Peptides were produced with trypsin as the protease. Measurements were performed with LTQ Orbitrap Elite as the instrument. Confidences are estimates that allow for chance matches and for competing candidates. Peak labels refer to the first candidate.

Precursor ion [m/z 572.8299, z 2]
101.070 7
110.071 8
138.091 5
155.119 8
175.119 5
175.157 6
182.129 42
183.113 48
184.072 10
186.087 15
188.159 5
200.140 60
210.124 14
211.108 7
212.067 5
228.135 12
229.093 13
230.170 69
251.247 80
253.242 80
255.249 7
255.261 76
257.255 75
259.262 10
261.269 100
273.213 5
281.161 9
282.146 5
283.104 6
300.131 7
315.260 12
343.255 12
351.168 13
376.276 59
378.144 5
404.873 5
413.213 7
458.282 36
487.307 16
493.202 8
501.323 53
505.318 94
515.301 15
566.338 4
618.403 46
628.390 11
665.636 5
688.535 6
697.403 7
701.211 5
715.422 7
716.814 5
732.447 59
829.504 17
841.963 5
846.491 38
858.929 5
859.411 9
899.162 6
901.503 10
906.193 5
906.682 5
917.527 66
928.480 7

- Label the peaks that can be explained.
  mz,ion
101.070,a1+
200.140,a2+
210.124,b2-H2O+
211.108,b2-NH3+
228.135,b2+
230.170,tag ion
281.161,b3-H2O+
282.146,b3-NH3+
300.131,int. ANN
376.276,y1+
413.213,b4+
487.307,y2-H2O+
505.318,y2+
618.403,y3+
715.422,y4-NH3+
732.447,y4+
846.491,y5+
917.527,y6+

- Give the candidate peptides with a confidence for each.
  QVANNIEK(tmt) - confident

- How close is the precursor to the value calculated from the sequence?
  We calculate m/z 572.8298, so the error is +0.1 ppm.

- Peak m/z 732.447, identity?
  mz=732.447; ion=y4+; description=the last 4 residues (NIEK), charge 1+

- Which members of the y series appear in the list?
  y1, y2, y3, y4, y5 and y6.